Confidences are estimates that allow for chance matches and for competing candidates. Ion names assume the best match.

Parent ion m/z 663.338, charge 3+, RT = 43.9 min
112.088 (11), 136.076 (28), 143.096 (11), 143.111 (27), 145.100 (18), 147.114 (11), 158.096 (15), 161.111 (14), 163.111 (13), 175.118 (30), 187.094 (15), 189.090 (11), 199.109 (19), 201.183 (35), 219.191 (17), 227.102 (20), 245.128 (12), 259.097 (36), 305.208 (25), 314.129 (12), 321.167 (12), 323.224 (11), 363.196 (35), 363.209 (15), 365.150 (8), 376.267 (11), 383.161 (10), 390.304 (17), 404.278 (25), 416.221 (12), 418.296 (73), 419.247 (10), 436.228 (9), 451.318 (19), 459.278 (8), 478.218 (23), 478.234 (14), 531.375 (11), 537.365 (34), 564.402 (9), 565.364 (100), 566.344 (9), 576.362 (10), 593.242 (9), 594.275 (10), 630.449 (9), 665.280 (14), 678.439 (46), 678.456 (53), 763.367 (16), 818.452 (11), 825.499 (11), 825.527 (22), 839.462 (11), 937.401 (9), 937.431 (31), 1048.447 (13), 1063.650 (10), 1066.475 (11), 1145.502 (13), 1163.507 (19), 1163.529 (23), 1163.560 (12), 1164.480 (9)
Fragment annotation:
112.088 → Imm-R-NH3
175.118 → y1
199.109 → internal PE-CO
227.102 → internal PE
245.128 → y2-NH3
363.196 → y3
390.304 → a1
418.296 → b1
478.218 → y4
537.365 → a2
565.364 → b2
593.242 → y5
678.456 → b3
763.367 → y7
825.527 → b4
937.431 → y9
1048.447 → y10-H2O
1066.475 → y10
1145.502 → y11-H2O
1163.507 → y11
Sequence: (itraq8)-LFLFPESSVADDTSR
How sure: high
Matched intensity: 46%
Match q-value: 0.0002
Source protein: PB1 domain-containing protein (Ahy_A03g011719, A0A445DRN3)
Taxon: Arachis hypogaea
Residues whose order the peaks leave open: V9-A10, T13-S14

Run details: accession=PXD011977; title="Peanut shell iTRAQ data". The biological material was derived from Arachis hypogaea. Recorded for this sample: run type: fraction series; material: shell; extract: high-pH reversed-phase peptide fraction; itraq channels: mixed treatment conditions. Digested with trypsin. Data were collected on TripleTOF 5600.